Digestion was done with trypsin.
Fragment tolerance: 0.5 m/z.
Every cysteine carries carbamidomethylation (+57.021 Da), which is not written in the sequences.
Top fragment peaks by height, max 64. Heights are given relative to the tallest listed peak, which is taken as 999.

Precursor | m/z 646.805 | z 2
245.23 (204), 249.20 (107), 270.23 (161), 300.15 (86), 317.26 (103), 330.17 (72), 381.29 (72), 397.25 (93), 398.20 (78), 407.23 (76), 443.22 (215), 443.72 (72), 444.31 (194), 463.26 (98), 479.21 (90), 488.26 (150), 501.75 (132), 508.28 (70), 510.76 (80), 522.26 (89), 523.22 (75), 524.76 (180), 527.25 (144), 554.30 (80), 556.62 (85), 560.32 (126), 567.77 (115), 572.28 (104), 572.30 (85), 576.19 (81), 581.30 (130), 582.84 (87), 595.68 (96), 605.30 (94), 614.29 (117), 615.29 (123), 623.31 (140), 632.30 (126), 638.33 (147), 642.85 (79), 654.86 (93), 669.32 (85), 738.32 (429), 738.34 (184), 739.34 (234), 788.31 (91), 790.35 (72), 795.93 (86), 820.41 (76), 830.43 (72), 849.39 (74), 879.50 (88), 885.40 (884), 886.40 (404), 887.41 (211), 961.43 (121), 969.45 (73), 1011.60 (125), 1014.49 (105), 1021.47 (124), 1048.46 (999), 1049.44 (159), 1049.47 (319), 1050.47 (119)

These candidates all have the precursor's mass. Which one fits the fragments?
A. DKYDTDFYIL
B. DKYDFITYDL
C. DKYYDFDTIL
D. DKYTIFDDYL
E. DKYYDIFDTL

Answer: A
b and y ion matches: 11 for A, 7 for B, 7 for C, 6 for D and 4 for E.

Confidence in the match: very strong
Fragment ions:
ion	m/z
y2 +IL	245.23
y7	886.40
y8 +Y	1049.47
b3 +DKY	407.23
b4 +D	522.26
b5 +T	623.31
b6 +D	738.32
b7 +F	885.40
b8 +Y	1048.46
b5-H2O	605.30
y7 13C	887.41
y8 13C	1050.47